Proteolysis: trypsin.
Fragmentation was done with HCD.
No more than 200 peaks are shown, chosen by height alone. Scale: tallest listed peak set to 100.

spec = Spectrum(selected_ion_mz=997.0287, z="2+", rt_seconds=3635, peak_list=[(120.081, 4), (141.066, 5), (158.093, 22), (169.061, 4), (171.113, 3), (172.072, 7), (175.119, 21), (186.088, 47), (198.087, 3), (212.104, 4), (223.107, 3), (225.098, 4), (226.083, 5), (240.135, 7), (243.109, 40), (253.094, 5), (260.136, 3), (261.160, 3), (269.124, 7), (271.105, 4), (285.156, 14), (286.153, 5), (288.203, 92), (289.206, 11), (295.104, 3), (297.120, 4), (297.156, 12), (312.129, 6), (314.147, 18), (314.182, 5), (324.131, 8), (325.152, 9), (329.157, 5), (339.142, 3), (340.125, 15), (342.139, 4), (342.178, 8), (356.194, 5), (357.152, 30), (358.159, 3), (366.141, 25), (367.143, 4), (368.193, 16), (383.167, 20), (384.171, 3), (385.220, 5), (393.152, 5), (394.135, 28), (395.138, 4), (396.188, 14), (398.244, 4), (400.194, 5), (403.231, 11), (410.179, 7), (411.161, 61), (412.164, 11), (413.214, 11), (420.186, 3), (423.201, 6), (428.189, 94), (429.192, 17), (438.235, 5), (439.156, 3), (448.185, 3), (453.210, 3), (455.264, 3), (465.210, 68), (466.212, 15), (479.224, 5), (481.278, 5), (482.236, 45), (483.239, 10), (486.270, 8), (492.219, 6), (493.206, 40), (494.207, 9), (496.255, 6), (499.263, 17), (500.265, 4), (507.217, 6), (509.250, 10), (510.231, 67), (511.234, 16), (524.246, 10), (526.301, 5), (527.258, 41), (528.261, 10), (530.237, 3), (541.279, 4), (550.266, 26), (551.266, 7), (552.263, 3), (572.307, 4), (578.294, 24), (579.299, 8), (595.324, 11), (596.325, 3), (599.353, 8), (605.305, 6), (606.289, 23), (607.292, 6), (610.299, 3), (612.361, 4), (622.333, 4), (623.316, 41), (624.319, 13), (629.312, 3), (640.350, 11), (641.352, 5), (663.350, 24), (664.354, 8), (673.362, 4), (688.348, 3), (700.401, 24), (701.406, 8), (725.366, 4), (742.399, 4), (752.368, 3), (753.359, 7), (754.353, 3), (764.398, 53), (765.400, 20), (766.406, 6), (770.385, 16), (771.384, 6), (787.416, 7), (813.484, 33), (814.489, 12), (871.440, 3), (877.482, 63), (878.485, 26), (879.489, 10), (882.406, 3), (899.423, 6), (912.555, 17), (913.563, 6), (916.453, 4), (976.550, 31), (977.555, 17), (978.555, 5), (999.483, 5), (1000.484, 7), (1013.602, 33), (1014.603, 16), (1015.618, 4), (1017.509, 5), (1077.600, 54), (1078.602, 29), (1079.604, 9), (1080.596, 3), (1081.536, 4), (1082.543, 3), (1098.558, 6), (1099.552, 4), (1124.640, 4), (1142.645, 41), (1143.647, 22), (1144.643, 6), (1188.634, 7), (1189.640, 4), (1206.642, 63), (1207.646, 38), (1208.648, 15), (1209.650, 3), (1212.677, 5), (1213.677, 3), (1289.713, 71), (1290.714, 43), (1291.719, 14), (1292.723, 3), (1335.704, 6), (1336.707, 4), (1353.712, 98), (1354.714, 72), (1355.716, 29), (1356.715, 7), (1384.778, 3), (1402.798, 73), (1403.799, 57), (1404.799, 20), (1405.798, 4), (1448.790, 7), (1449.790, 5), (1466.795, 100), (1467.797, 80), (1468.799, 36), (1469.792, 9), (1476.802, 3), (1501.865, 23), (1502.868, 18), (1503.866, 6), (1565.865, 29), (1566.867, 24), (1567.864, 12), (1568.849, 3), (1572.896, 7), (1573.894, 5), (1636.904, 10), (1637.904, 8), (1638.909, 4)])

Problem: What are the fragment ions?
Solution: 1466.80 -> y12 | 1353.71 -> y11 | 428.19 -> b5 | 288.20 -> y2 | 1467.80 -> y12 isotope | 1402.80 -> y12-CH4SO | 1354.71 -> y11 isotope | 1289.71 -> y11-CH4SO | 510.23 -> b6-NH3 | 877.48 -> y7 | 1206.64 -> y10 | 411.16 -> b5-NH3 | 1403.80 -> y12-CH4SO isotope | 1077.60 -> y9 | 764.40 -> y6 | 186.09 -> b2 | 1290.71 -> y11-CH4SO isotope | 623.32 -> b7-NH3 | 527.26 -> b6 | 1142.65 -> y10-CH4SO | 243.11 -> b3 | 1207.65 -> y10 isotope | 1468.80 -> y12 2nd isotope | 1013.60 -> y9-CH4SO | 813.48 -> y7-CH4SO | 976.55 -> y8 | 357.15 -> b4 | 1355.72 -> y11 2nd isotope | 1565.87 -> y13 | 1078.60 -> y9 isotope | 550.27 -> y4 | 878.49 -> y7 isotope | 1566.87 -> y13 isotope | 700.40 -> y6-CH4SO | 663.35 -> y5 | 1501.87 -> y13-CH4SO | 1143.65 -> y10-CH4SO isotope | 158.09 -> a2 | 175.12 -> y1 | 1404.80 -> y12-CH4SO 2nd isotope | 765.40 -> y6 isotope | 1502.87 -> y13-CH4SO isotope | 314.15 -> internal AGNA | 429.19 -> b5 isotope | 912.56 -> y8-CH4SO | 499.26 -> a6 | 977.56 -> y8 isotope | 770.39 -> b8-NH3 | 511.23 -> b6-NH3 isotope | 1014.60 -> y9-CH4SO isotope | 340.13 -> b4-NH3 | 1208.65 -> y10 2nd isotope | 1291.72 -> y11-CH4SO 2nd isotope | 285.16 -> internal NAV | 624.32 -> b7-NH3 isotope | 814.49 -> y7-CH4SO isotope | 1567.86 -> y13 2nd isotope | 412.16 -> b5-NH3 isotope | 403.23 -> y3 | 289.21 -> y2 isotope | 879.49 -> y7 2nd isotope | 528.26 -> b6 isotope | 1636.90 -> y14 | 509.25 -> b6-H2O | 1469.79 -> y12 3rd isotope | 1079.60 -> y9 2nd isotope | 1637.90 -> y14 isotope | 342.18 -> internal GNAV | 664.35 -> y5 isotope | 599.35 -> y5-CH4SO | 486.27 -> y4-CH4SO | 701.41 -> y6-CH4SO isotope | 1000.48 -> b10-NH3 | 172.07 -> internal GN | 1448.79 -> y12-H2O | 787.42 -> b8 | 551.27 -> y4 isotope | 1572.90 -> y14-CH4SO | 1188.63 -> y10-H2O | 410.18 -> b5-H2O | 1356.72 -> y11 3rd isotope | 899.42 -> b9-NH3 | 1144.64 -> y10-CH4SO 2nd isotope | 1503.87 -> y13-CH4SO 2nd isotope | 1335.70 -> y11-H2O | 913.56 -> y8-CH4SO isotope | 771.38 -> b8-NH3 isotope | 1098.56 -> b11-H2O | 766.41 -> y6 2nd isotope | 978.56 -> y8 2nd isotope | 1573.89 -> y14-CH4SO isotope | 226.08 -> b3-NH3 | 385.22 -> y3-H2O | 1449.79 -> y12-H2O isotope | 1017.51 -> b10 | 400.19 -> a5 | 999.48 -> b10-H2O | 329.16 -> a4 | 1189.64 -> y10-H2O isotope | 1336.71 -> y11-H2O isotope | 622.33 -> b7-H2O | 500.27 -> a6 isotope | 916.45 -> b9 | 398.24 -> internal NAVL | 1099.55 -> b11-H2O isotope | 1405.80 -> y12-CH4SO 3rd isotope | 1638.91 -> y14 2nd isotope | 225.10 -> b3-H2O | 120.08 -> immonium F | 169.06 -> b2-NH3 | 1209.65 -> y10 3rd isotope | 1292.72 -> y11-CH4SO 3rd isotope | 261.16 -> internal LF | 339.14 -> b4-H2O | 171.11 -> internal AV

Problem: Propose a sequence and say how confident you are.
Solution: NAGNAVLFETVLTIM[Oxidation]DIR (confident)

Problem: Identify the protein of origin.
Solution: AP-1 complex subunit gamma-like 2 (AP1G2, O75843), residues 284 to 301.

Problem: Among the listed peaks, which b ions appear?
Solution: b2, b3, b4, b5, b6, b8, b9 and b10.

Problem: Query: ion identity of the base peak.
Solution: m/z 1466.795 is identified as y12, representing the last 12 residues (LFETVLTIMDIR), charge 1+.